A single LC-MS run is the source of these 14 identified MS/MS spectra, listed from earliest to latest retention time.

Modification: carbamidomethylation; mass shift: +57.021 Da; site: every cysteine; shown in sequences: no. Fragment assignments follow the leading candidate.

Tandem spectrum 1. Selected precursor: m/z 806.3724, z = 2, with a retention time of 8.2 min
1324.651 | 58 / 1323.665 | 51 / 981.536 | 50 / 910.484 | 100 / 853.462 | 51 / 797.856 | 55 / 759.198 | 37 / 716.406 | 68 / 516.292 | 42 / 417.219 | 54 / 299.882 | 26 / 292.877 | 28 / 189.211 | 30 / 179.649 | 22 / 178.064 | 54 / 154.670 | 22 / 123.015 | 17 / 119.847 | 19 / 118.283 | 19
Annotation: 417.219: y4; 516.292: y5; 716.406: y7; 797.856: precursor-NH3^2; 853.462: y8; 910.484: y9; 981.536: y10; 1323.665: y14
Shortlist: {"CQGGNNAGHTVVANGR": 0.90}
Residues the ladder does not order: C1-Q2, G3-N6, T10-V11, A13-R16

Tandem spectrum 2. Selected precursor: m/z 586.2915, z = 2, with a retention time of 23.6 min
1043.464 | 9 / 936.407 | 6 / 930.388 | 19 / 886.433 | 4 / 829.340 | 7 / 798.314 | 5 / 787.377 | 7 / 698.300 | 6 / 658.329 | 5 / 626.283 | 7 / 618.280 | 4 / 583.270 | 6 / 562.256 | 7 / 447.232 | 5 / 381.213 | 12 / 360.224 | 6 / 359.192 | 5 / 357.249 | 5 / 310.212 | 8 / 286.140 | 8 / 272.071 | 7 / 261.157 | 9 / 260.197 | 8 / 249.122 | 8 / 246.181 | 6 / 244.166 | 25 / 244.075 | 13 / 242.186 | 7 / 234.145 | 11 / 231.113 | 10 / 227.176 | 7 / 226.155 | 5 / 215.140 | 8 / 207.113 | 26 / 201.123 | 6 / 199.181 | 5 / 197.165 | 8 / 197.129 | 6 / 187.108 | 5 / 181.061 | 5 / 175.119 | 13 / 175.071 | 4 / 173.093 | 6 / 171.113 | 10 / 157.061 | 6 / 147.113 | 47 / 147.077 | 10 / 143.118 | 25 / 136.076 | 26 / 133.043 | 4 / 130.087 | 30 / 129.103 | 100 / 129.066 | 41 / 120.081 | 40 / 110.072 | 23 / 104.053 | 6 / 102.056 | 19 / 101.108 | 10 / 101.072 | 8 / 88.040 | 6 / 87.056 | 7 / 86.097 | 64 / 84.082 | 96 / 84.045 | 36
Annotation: 84.082: K-NH3 immonium; 86.097: L/I immonium; 88.040: D immonium; 101.108: a1; 104.053: M immonium; 120.081: F immonium; 129.103: y1-H2O; 130.087: y1-NH3; 147.113: y1; 234.145: y2; 242.186: b2; 381.213: y3; 583.270: y5; 658.329: b6-H2O; 698.300: y6; 829.340: y7; 930.388: y8; 1043.464: y9
Shortlist: {"KLTMDSDFSK": 0.90}
Residues the ladder does not order: S6-D7

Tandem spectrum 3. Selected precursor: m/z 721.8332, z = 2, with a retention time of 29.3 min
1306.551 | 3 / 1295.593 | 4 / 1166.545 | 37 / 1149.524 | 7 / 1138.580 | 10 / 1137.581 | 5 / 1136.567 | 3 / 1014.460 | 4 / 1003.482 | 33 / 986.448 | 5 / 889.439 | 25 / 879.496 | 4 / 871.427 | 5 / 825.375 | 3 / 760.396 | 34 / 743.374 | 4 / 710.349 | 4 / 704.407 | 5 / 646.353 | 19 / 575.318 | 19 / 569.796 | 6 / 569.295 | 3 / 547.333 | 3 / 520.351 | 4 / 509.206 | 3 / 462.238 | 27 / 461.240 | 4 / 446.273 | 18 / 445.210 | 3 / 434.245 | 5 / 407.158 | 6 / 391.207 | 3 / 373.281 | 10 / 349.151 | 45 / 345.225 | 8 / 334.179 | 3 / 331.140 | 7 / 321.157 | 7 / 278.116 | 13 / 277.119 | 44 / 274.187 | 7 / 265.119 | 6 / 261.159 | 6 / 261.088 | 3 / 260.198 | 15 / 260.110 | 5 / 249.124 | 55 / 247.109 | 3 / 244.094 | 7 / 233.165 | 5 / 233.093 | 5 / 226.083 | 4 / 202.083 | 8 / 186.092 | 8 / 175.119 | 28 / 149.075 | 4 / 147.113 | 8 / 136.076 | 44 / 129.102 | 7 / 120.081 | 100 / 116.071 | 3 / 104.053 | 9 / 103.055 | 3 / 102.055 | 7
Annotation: 102.055: E immonium; 120.081: F immonium; 136.076: Y immonium; 175.119: y1; 226.083: internal-NE-H2O; 244.094: internal-NE; 249.124: a2; 274.187: y2; 277.119: b2; 278.116: internal-YN; 345.225: y3; 407.158: internal-EYN; 446.273: y4; 575.318: y5; 646.353: y6; 743.374: y7-NH3; 760.396: y7; 871.427: y8-H2O; 889.439: y8; 986.448: y9-NH3; 1003.482: y9; 1149.524: y10-NH3; 1166.545: y10; 1295.593: y11
Shortlist: {"FEYNENAETAVR": 0.99}
Residues the ladder does not order: none

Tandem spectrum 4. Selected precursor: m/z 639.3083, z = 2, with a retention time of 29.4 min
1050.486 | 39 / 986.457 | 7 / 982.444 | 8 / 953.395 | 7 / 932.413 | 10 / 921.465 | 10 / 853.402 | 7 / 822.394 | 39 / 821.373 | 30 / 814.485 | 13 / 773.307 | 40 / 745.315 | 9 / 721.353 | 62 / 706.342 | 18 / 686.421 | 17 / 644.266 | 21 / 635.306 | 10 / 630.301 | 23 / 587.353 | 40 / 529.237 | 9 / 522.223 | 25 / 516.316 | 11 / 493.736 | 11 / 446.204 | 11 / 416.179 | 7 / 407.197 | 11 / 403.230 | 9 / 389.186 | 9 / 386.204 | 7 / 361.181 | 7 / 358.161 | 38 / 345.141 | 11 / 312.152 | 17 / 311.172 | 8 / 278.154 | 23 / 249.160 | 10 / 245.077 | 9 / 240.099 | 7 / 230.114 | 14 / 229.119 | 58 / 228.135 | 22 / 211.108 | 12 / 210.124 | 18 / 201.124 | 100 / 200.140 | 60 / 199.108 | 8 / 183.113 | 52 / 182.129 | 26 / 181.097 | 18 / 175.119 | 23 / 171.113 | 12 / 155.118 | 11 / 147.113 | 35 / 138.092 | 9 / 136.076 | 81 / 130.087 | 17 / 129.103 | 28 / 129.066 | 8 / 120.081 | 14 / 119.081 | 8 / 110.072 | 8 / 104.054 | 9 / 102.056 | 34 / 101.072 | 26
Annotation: 101.072: a1; 102.056: E immonium; 104.054: M immonium; 129.103: y1-H2O; 130.087: y1-NH3; 147.113: y1; 200.140: a2; 210.124: b2-H2O; 211.108: b2-NH3; 228.135: b2; 278.154: y2; 311.172: b3-H2O; 312.152: b3-NH3; 345.141: internal-TQD; 358.161: internal-IDE; 389.186: y3-H2O; 407.197: y3; 416.179: internal-TQDA; 522.223: y4; 630.301: precursor-H2O^2; 635.306: y5; 706.342: y6; 821.373: y7; 853.402: b8-H2O; 932.413: y8-NH3; 982.444: b9-H2O; 1050.486: y9
Shortlist: {"QVTQDAIDEMK": 0.99}
Residues the ladder does not order: Q1-V2, T3-Q4
Apparently also in the isolation window: REQDDEPTEQVAIVER/3 at m/z 638.65, with 175.119: y1; 403.230: y3; 516.316: y4; 529.237: b4; 587.353: y5; 644.266: b5; 686.421: y6; 773.307: b6; 814.485: y7

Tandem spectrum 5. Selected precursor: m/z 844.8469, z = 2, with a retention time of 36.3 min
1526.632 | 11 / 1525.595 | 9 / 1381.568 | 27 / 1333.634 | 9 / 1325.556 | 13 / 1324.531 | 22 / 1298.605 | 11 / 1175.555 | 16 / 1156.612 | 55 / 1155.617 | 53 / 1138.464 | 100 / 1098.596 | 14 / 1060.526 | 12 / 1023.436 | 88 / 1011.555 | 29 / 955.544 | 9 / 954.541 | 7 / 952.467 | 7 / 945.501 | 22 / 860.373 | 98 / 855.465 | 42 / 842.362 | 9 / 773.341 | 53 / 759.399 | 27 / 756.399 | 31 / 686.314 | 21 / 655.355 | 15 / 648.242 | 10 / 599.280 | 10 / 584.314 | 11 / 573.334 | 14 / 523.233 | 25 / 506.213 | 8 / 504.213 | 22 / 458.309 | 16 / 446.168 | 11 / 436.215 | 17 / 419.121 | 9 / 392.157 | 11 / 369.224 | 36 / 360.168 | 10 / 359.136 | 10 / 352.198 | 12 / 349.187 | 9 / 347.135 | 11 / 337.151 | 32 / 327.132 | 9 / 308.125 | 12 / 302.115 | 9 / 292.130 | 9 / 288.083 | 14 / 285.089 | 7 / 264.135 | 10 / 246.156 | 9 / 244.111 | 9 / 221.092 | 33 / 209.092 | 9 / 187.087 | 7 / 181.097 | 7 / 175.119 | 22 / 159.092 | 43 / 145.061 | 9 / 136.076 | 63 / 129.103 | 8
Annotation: 136.076: Y immonium; 145.061: internal-GS; 159.092: W immonium; 175.119: y1; 221.092: b2; 302.115: internal-WD; 308.125: b3; 347.135: b4-H2O; 349.187: y3; 359.136: internal-GWD; 436.215: y4; 446.168: internal-SGWD; 599.280: y5; 648.242: b6-H2O; 686.314: y6; 773.341: y7; 842.362: y8-H2O; 860.373: y8; 1023.436: y9; 1138.464: y10; 1324.531: y11; 1381.568: y12
Shortlist: {"YGSGWDYSSSYSSSR": 0.99}
Residues the ladder does not order: Y1-G2
Apparently also in the isolation window: EPQGTDDSVADDIVAR/2 at m/z 844.39, with 246.156: y2; 458.309: y4; 573.334: y5; 759.399: y7; 945.501: y9; 1060.526: y10; 1175.555: y11

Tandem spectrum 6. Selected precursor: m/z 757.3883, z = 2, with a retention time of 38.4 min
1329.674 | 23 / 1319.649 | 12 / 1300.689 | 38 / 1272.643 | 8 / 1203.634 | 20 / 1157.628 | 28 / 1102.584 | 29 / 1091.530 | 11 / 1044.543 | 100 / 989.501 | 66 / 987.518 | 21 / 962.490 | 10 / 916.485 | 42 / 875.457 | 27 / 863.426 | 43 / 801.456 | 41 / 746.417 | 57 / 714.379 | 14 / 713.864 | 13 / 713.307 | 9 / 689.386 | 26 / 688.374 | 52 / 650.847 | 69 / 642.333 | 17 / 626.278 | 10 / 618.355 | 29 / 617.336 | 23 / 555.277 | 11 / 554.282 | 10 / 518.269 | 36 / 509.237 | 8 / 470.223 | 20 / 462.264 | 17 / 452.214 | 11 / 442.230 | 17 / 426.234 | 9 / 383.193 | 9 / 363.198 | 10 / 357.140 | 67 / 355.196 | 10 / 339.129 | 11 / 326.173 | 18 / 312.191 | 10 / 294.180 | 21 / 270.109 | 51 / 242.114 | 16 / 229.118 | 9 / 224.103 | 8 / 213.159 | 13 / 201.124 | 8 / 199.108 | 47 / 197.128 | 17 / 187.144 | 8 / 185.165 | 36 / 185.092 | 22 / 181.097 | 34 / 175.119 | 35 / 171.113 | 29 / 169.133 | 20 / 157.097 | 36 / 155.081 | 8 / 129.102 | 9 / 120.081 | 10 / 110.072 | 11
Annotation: 155.081: internal-PG; 157.097: a2; 171.113: internal-LG; 175.119: y1; 185.092: b2; 201.124: internal-DL-CO; 224.103: b3-H2O; 229.118: internal-DL; 242.114: b3; 270.109: internal-PGD; 339.129: b4-H2O; 357.140: b4; 383.193: internal-PGDL; 442.230: a5; 452.214: b5-H2O; 470.223: b5; 509.237: b6-H2O; 518.269: y5; 617.336: y6; 688.374: y7; 713.307: b8; 713.864: y15^2; 801.456: y8; 916.485: y9; 987.518: y10; 1044.543: y11; 1157.628: y12; 1272.643: y13; 1329.674: y14
Shortlist: {"SPGDLGADIAVGSAQR": 0.99}
Residues the ladder does not order: G12-Q15
Apparently also in the isolation window: IVPTINEGAGVVTSR/2 at m/z 756.92, with 213.159: b2; 363.198: y3; 462.264: y4; 618.355: y6; 746.417: y8; 875.457: y9; 989.501: y10; 1102.584: y11; 1203.634: y12; 1300.689: y13

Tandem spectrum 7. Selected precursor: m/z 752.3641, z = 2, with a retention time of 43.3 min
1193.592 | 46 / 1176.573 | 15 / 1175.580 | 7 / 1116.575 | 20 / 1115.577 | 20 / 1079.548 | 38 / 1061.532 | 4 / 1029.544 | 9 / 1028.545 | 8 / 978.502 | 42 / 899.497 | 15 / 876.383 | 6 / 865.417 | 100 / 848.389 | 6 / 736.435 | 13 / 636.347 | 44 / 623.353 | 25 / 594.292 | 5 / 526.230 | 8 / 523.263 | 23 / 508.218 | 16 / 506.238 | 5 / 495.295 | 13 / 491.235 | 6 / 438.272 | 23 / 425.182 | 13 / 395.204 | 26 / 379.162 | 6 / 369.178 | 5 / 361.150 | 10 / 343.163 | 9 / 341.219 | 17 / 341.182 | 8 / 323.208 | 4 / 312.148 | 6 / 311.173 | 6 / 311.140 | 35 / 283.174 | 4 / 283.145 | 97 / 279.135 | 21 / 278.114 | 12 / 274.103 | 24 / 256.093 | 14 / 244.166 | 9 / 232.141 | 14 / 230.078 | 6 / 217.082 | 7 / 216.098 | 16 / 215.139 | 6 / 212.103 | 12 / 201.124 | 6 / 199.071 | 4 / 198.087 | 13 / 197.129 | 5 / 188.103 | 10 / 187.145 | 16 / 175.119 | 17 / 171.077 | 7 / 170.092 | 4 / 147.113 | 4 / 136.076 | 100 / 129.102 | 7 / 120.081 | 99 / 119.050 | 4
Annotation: 120.081: F immonium; 136.076: Y immonium; 175.119: y1; 187.145: internal-TI-CO; 188.103: internal-NT-CO; 197.129: internal-TI-H2O; 198.087: internal-NT-H2O; 215.139: internal-TI; 216.098: internal-NT; 230.078: internal-ND; 232.141: y2; 278.114: internal-YN; 283.145: a2; 311.140: b2; 343.163: internal-IND; 361.150: internal-YNT-H2O; 379.162: internal-YNT; 395.204: y3; 425.182: b3; 506.238: y4-NH3; 508.218: b4-H2O; 523.263: y4; 526.230: b4; 636.347: y5; 848.389: y7-NH3; 865.417: y7; 978.502: y8; 1061.532: y9-H2O; 1079.548: y9; 1175.580: y10-H2O; 1176.573: y10-NH3; 1193.592: y10
Shortlist: {"FYNTINDIQYGR": 0.99}
Residues the ladder does not order: F1-Y2, N6-D7

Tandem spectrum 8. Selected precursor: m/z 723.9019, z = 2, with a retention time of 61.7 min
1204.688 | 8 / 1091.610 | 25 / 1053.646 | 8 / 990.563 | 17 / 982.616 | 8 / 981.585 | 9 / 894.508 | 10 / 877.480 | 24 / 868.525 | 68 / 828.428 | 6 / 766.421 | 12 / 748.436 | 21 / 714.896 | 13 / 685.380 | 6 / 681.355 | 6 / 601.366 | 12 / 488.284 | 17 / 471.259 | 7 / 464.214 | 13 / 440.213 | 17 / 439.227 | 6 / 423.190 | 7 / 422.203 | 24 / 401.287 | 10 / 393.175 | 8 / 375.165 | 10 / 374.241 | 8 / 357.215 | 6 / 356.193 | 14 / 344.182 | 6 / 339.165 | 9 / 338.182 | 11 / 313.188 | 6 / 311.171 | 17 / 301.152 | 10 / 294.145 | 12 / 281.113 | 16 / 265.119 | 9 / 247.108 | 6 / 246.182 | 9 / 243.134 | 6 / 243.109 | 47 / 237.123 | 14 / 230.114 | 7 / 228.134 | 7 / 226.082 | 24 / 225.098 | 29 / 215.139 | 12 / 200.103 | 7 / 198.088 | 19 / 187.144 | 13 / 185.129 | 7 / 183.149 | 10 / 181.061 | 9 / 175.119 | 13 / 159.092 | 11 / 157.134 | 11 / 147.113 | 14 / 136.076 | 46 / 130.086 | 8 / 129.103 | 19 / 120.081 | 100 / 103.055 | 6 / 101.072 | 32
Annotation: 101.072: a1; 120.081: F immonium; 129.103: y1-H2O; 130.086: y1-NH3; 147.113: y1; 187.144: internal-IT-CO; 215.139: internal-IT; 225.098: b2-H2O; 226.082: b2-NH3; 228.134: internal-NI; 243.109: b2; 243.134: internal-LE; 246.182: y2; 338.182: b3-H2O; 339.165: b3-NH3; 344.182: internal-TLE; 356.193: b3; 357.215: y3-NH3; 374.241: y3; 439.227: b4-H2O; 440.213: b4-NH3; 471.259: y4-NH3; 488.284: y4; 601.366: y5; 681.355: b6-H2O; 714.896: precursor-H2O^2; 748.436: y6; 828.428: b7-H2O; 877.480: y7; 990.563: y8; 1091.610: y9; 1204.688: y10
Shortlist: {"QNITLEFLNQVK": 0.99}
Residues the ladder does not order: Q1-N2

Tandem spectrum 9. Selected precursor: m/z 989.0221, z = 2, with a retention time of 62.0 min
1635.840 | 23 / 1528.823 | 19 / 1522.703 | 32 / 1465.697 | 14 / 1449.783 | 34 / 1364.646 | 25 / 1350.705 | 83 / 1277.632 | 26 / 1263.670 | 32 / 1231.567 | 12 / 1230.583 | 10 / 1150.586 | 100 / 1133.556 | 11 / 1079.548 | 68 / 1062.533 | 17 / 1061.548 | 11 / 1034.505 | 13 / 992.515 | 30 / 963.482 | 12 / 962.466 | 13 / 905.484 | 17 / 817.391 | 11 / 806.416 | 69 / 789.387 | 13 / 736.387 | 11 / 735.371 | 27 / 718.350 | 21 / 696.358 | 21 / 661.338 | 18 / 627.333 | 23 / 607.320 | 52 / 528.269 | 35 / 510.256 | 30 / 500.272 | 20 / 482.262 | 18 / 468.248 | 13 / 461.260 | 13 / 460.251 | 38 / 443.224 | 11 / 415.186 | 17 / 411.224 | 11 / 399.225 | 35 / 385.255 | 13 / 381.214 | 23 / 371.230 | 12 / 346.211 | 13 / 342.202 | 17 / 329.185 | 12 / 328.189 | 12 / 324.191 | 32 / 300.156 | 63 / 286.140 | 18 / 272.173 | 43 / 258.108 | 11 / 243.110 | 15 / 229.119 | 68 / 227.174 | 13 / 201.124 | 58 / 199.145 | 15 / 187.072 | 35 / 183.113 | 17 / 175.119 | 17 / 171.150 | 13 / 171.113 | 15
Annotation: 171.113: internal-LG; 187.072: internal-GE; 201.124: a2; 229.119: b2; 243.110: internal-NQ; 286.140: internal-GEV; 300.156: internal-LGE; 324.191: b3-H2O; 329.185: y3-NH3; 342.202: b3; 346.211: y3; 371.230: a4; 381.214: b4-H2O; 399.225: b4; 443.224: y4-NH3; 460.251: y4; 500.272: a5; 510.256: b5-H2O; 528.269: b5; 607.320: y5; 627.333: b6; 696.358: b7-H2O; 718.350: y6-NH3; 735.371: y6; 789.387: y7-NH3; 806.416: y7; 905.484: y8; 992.515: y9; 1061.548: y10-H2O; 1062.533: y10-NH3; 1079.548: y10; 1133.556: y11-NH3; 1150.586: y11; 1263.670: y12; 1350.705: y13; 1449.783: y14; 1635.840: y16
Shortlist: {"EVLGEVSLASSVAQFNQAK": 0.99}
Residues the ladder does not order: E1-V2, Q17-K19

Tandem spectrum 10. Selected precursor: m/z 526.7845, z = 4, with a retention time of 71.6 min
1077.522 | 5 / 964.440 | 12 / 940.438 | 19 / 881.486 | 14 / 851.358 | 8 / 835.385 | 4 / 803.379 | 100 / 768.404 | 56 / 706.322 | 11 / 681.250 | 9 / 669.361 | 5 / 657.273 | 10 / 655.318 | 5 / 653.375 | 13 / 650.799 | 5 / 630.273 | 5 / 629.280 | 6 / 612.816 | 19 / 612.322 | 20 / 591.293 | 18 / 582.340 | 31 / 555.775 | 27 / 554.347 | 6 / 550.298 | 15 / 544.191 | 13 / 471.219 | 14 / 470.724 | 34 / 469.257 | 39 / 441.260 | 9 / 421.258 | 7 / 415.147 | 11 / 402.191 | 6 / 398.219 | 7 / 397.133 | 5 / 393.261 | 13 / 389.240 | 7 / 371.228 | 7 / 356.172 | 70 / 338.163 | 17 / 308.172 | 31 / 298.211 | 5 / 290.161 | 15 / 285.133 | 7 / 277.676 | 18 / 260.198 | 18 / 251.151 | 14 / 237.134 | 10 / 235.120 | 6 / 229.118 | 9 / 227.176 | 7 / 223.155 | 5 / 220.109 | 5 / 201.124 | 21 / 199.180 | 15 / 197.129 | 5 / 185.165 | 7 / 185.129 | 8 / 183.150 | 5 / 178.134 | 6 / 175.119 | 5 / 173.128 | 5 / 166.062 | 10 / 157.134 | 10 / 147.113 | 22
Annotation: 147.113: y1; 157.134: internal-LA-CO; 185.129: internal-LA; 199.180: internal-LL-CO; 201.124: internal-DL-CO; 223.155: internal-HL-CO; 227.176: internal-LL; 229.118: internal-DL; 235.120: internal-HP; 237.134: internal-VH; 251.151: internal-HL; 260.198: y2; 285.133: internal-FH; 298.211: internal-LLA; 308.172: internal-AVH; 338.163: b3-H2O; 356.172: b3; 371.228: y3-H2O; 389.240: y3; 398.219: internal-FHL; 402.191: y7^2; 415.147: internal-PDSD; 421.258: internal-LAVH; 441.260: a4; 469.257: b4; 470.724: y8^2; 544.191: internal-PDSDE; 554.347: a5; 555.775: y10^2; 582.340: b5; 591.293: y5; 612.322: y11^2; 653.375: b6; 657.273: internal-PDSDEL; 706.322: y6; 768.404: b7; 803.379: y7; 881.486: b8; 940.438: y8
Shortlist: {"AFHLLADLLAVHPDSDELK": 0.99}
Residues the ladder does not order: A1-H3, A10-V11, S15-D16

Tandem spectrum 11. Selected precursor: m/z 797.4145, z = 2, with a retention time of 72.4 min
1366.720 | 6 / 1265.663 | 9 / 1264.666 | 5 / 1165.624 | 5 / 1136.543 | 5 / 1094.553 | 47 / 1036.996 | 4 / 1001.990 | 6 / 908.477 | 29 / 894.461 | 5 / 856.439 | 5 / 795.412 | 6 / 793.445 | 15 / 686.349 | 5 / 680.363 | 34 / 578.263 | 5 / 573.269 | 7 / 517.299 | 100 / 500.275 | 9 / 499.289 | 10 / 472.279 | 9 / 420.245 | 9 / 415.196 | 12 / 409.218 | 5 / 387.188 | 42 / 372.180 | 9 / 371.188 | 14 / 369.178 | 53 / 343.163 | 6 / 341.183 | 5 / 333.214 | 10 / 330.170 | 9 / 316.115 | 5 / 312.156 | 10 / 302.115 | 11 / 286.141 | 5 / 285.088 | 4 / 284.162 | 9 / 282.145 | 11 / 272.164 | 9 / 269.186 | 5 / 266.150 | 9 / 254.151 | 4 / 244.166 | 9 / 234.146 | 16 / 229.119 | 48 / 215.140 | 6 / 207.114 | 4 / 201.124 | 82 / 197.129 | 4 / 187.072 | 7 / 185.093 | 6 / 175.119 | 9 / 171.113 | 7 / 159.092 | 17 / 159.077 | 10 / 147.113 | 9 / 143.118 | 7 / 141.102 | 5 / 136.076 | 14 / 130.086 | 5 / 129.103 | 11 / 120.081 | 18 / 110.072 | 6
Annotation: 129.103: y1-H2O; 130.086: y1-NH3; 136.076: Y immonium; 143.118: internal-GI-CO; 147.113: y1; 159.077: internal-TG; 159.092: W immonium; 171.113: internal-GI; 185.093: internal-PS; 197.129: internal-IT-H2O; 201.124: a2; 215.140: internal-IT; 229.119: b2; 234.146: y2; 266.150: internal-PSV-H2O; 284.162: internal-PSV; 302.115: internal-WD; 312.156: b3-H2O; 330.170: b3; 333.214: y3; 369.178: b4-H2O; 387.188: b4; 415.196: internal-IWD; 420.245: y4; 472.279: a5; 499.289: y5-H2O; 500.275: b5; 517.299: y5; 578.263: internal-WDIY; 680.363: y6; 686.349: b6; 793.445: y7; 908.477: y8; 1094.553: y9; 1264.666: y11
Shortlist: {"DITGIWDIYPSVSK": 0.99}
Residues the ladder does not order: D1-I2

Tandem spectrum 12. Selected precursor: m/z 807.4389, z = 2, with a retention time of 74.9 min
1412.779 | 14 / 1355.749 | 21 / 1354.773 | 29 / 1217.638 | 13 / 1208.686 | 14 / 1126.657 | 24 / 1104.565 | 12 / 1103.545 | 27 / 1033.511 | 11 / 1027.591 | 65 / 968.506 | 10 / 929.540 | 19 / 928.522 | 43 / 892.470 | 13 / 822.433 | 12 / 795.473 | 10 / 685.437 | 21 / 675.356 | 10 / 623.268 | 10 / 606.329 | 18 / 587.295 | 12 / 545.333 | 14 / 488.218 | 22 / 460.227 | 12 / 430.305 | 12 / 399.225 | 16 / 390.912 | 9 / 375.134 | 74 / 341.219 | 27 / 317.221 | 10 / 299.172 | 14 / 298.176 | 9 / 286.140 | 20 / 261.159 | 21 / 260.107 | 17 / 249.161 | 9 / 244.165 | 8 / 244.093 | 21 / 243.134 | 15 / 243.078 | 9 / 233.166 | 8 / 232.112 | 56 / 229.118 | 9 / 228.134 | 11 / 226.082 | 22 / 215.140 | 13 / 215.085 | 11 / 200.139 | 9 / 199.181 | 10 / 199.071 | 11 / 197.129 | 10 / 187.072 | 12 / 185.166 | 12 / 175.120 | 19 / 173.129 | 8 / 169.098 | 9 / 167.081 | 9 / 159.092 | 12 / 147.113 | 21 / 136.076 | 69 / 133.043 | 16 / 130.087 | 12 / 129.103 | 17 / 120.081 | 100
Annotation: 133.043: a1; 175.120: y1; 232.112: a2; 260.107: b2; 299.172: internal-LAN; 375.134: b3; 460.227: a4; 488.218: b4; 685.437: y6; 928.522: y8; 1027.591: y9; 1126.657: y10; 1354.773: y12
Shortlist: {"CVDLVVNELANVIR": 0.99}
Residues the ladder does not order: C1-V2, N7-E8, L9-I13

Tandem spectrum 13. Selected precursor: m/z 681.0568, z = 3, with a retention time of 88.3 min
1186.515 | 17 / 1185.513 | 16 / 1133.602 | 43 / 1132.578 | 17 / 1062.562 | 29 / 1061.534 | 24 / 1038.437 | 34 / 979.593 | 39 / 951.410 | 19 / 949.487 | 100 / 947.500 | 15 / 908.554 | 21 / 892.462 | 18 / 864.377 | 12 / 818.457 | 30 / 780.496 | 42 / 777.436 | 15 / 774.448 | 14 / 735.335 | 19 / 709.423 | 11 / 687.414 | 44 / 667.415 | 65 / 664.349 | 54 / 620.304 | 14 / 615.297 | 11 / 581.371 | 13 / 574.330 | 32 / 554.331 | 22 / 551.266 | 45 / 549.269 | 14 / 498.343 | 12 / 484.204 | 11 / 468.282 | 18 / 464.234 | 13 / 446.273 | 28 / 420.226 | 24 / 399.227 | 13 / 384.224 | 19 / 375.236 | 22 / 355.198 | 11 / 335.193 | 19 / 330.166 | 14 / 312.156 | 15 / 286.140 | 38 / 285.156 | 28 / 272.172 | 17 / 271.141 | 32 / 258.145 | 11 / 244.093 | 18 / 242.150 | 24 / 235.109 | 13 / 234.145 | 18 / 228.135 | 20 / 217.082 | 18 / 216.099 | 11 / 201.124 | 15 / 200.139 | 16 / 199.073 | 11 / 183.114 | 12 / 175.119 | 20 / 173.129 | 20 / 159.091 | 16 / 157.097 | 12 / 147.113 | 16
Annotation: 147.113: y1; 159.091: y3-H2O^2; 173.129: internal-SL-CO; 183.114: b2-NH3; 199.073: internal-SE-H2O; 200.139: b2; 201.124: internal-SL; 217.082: internal-SE; 242.150: internal-IQ; 258.145: internal-SLG; 286.140: internal-LGD; 312.156: internal-LSE-H2O; 330.166: internal-LSE; 335.193: y3; 355.198: internal-PSLG; 384.224: b4; 446.273: b9-NH3^2; 464.234: y4; 468.282: internal-PSLGL; 551.266: y5; 554.331: b6; 664.349: y6; 667.415: b7; 777.436: y7; 780.496: b8; 892.462: y8; 908.554: b9; 949.487: y9; 979.593: b10; 1062.562: y10; 1133.602: y11
Shortlist: {"KAPSLGLIQALGDILSESTK": 0.99}
Residues the ladder does not order: K1-A2, P3-S4, L5-G6, S18-T19

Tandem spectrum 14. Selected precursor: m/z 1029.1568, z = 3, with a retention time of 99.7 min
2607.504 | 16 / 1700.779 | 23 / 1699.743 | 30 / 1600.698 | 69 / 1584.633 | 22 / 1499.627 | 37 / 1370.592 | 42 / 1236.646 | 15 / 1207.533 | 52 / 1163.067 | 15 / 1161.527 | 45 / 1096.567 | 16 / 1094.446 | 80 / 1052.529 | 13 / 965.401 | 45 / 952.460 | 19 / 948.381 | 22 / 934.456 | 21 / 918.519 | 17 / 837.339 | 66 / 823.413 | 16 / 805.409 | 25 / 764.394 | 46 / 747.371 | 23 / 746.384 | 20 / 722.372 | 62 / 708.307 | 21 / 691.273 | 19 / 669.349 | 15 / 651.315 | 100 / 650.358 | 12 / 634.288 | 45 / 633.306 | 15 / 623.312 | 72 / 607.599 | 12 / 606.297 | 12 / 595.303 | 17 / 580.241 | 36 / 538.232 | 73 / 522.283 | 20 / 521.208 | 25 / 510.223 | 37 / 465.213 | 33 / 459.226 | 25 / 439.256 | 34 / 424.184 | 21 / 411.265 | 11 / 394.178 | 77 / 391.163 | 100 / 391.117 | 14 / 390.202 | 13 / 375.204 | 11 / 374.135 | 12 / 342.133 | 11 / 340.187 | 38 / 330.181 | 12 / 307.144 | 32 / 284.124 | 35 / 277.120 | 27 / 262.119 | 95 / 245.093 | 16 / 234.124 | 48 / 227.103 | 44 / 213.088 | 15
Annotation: 213.088: internal-PD; 227.103: internal-PE; 234.124: a2; 245.093: b2-NH3; 262.119: b2; 277.120: internal-FE; 284.124: internal-PDA; 307.144: y2; 340.187: internal-PEL; 374.135: b3-NH3; 390.202: internal-EFL; 391.163: b3; 394.178: y3; 424.184: internal-FEF; 439.256: internal-LIPD; 465.213: y4; 510.223: internal-PDAPE; 521.208: b4-NH3; 538.232: b4; 580.241: y5; 633.306: b5-H2O; 634.288: b5-NH3; 651.315: b5; 669.349: internal-PELVTE; 691.273: y6-NH3; 708.307: y6; 746.384: b6-H2O; 747.371: b6-NH3; 764.394: b6; 837.339: y7; 948.381: y8-NH3; 965.401: y8; 1094.446: y9; 1161.527: y20^2; 1207.533: y10; 1370.592: y11; 1499.627: y12; 1600.698: y13; 1699.743: y14
Shortlist: {"NFEFLIPDAPELVTEYLEQEQDASCK": 0.99}
Residues the ladder does not order: N1-F2, P7-L12, C25-K26

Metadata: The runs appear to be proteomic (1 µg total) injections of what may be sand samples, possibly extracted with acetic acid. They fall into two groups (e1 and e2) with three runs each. Protein digestion was performed with trypsin. Note that fragmentation was by HCD.